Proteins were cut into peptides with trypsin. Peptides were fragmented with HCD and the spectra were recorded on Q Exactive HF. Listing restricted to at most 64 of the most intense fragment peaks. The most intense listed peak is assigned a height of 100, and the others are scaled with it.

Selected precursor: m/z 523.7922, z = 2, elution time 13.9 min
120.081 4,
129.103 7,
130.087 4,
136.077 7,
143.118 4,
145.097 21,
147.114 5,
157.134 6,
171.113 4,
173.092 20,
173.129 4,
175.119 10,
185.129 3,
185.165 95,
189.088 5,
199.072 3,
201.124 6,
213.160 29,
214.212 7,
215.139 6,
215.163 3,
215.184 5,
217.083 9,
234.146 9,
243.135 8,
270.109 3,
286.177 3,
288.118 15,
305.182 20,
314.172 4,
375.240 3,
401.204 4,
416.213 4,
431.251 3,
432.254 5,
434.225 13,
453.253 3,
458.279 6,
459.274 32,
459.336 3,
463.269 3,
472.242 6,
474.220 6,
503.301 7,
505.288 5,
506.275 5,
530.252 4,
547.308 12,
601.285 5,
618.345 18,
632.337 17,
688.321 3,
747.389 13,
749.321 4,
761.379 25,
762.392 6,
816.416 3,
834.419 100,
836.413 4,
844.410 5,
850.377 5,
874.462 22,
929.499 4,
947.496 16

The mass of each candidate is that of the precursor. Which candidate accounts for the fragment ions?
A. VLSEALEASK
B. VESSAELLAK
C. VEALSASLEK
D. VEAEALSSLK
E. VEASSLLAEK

Selected: A, VLSEALEASK. b and y ions that find a matching peak: 10 for A, 3 for B, 3 for C, 2 for D and 3 for E.

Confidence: almost certain
Ions assigned: 147.114 is y1, 234.146 is y2, 305.182 is y3, 434.225 is y4, 547.308 is y5, 618.345 is y6, 747.389 is y7, 834.419 is y8, 947.496 is y9, 213.160 is b2, 129.103 is y1-18, 130.087 is y1-17, 416.213 is y4-18, 816.416 is y8-18, 929.499 is y9-18, 185.165 is a2, 157.134 is int(AL-28), 173.129 is int(LS-28), 185.129 is int(AL), 189.088 is int(SE-28), 199.072 is int(SE-18), 201.124 is int(LS), 215.139 is int(LE-28), 217.083 is int(SE), 243.135 is int(LE), 270.109 is int(SEA-18), 288.118 is int(SEA), 314.172 is int(EAL), 401.204 is int(LSEA)